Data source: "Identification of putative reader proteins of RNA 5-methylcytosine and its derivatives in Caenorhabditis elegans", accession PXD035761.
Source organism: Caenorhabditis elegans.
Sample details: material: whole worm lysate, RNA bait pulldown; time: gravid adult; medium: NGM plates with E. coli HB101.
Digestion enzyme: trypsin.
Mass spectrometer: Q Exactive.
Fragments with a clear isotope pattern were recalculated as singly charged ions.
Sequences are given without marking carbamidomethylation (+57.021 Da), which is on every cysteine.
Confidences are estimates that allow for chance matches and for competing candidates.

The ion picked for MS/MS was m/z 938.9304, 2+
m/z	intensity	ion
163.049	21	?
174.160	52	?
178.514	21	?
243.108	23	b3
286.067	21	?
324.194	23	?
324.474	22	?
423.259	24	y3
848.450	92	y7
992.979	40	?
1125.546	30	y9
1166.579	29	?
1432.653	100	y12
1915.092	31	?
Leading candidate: GANAMGYSNYPDNVIYK - 90%
Formula: C83H121N21O27S
Mass error: +0.1 ppm
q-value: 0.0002
Source protein: Pyruvate carboxylase 1 (pyc-1, O17732)
Organism: Caenorhabditis elegans
Neutral mass: 1875.846 Da
Stretches of unproven order: G1-N3, A4-M5, G6-S8, N9-Y10, P11-V14, I15-K17